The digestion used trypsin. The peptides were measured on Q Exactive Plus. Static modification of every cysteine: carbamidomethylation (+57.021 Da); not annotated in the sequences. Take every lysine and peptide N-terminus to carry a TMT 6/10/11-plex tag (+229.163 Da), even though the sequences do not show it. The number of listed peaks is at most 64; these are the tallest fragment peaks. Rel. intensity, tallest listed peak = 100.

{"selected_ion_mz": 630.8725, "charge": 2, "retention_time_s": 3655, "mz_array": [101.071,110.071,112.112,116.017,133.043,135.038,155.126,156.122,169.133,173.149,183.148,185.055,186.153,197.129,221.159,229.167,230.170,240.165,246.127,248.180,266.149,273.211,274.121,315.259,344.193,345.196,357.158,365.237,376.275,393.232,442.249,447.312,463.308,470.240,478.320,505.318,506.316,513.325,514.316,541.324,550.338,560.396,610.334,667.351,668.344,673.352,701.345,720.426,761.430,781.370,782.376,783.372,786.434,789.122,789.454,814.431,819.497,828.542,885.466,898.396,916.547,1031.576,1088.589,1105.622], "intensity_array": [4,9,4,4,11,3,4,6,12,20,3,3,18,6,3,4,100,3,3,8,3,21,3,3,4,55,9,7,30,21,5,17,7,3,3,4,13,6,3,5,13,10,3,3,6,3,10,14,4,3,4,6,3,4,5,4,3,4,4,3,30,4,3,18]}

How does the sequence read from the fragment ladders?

The precursor has m/z 630.8725 and charge 2+, which gives a neutral mass of 1259.730 Da.

The y-ion series, read from the C-terminus, with a start of 19.018 (water plus a proton):
y1 376.275: +357.257 = K(+229.16)
y2 447.312: +71.037 = A
y3 560.396: +113.084 = L/I
y4 720.426: +160.030 = C(+57.02)
y5 819.497: +99.071 = V
y6 916.547: +97.050 = P
The last y ion falls 344.19 short of MH+, which corresponds to D with the terminal +229.16

From a start of one proton (1.007), the b ions read from the N-terminal end:
b1 345.196: +344.189 = D with the terminal +229.16
b2 442.249: +97.053 = P
b4 701.345: +259.096 = a gap that may be C(+57.02) + V, or M + Q (this step gives no order)
b5 814.431: +113.086 = L/I
b6 885.466: +71.035 = A
Last b ion to whole peptide (MH+, less water): 357.26 = K(+229.16)

The peptide in the match is DPVCLAK, at 1259.731 Da by calculation. Caveat: nothing in these steps tells L from I.

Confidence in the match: 99%
Peak labels: [(230.170, "intact tag"), (345.196, "b1+"), (916.547, "y6+"), (376.275, "y1+"), (447.312, "y2+"), (720.426, "y4+"), (133.043, "immonium C(cam)"), (701.345, "b4+"), (560.396, "y3+"), (357.158, "internal PVC"), (513.325, "a3+"), (442.249, "b2+"), (885.466, "b6+"), (814.431, "b5+"), (819.497, "y5+"), (786.434, "a5+"), (470.240, "internal PVCL"), (673.352, "a4+")]